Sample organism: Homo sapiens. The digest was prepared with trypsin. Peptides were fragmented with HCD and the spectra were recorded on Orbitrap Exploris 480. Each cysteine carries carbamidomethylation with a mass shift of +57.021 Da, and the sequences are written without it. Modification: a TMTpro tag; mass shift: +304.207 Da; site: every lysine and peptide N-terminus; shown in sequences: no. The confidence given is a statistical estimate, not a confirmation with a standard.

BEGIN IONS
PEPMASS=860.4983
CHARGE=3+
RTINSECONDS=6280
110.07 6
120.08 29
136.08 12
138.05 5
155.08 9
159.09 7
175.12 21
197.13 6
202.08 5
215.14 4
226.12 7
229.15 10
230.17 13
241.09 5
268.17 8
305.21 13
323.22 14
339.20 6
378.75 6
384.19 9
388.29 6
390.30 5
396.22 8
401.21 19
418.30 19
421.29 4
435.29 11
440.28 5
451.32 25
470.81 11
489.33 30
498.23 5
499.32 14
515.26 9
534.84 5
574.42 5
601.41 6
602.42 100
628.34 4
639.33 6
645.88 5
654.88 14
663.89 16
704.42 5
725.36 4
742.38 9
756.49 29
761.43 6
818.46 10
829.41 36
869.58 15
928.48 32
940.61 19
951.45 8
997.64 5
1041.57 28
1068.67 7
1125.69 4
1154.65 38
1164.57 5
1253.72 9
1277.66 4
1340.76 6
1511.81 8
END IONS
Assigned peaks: 175.12 [y1]; 401.21 [y3]; 515.26 [y4]; 628.34 [y5]; 742.38 [y6]; 829.41 [y7]; 928.48 [y8]; 1041.57 [y9]; 1154.65 [y10]; 1253.72 [y11]; 1340.76 [y12]; 1511.81 [y14]; 418.30 [b1]; 489.33 [b2]; 602.42 [b3]; 756.49 [b5]; 869.58 [b6]; 940.61 [b7]; 997.64 [b8]; 1068.67 [b9]; 1125.69 [b10]; 384.19 [y3-NH3]; 498.23 [y4-NH3]; 725.36 [y6-NH3]; 390.30 [a1]; 574.42 [a3]; 155.08 [internal PG]; 202.08 [internal NS]; 268.17 [internal IPG]; 339.20 [internal AIPG]; 396.22 [internal PGLAG]; 305.21 [cleaved tag]
What it could be:
1. IAIPGLAGAGNSVLLVSNLNPER (firm, 99%)
Precursor error: -1.4 ppm
Cleavages seen: 20 of 22
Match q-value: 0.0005
Neutral mass: 2578.473 Da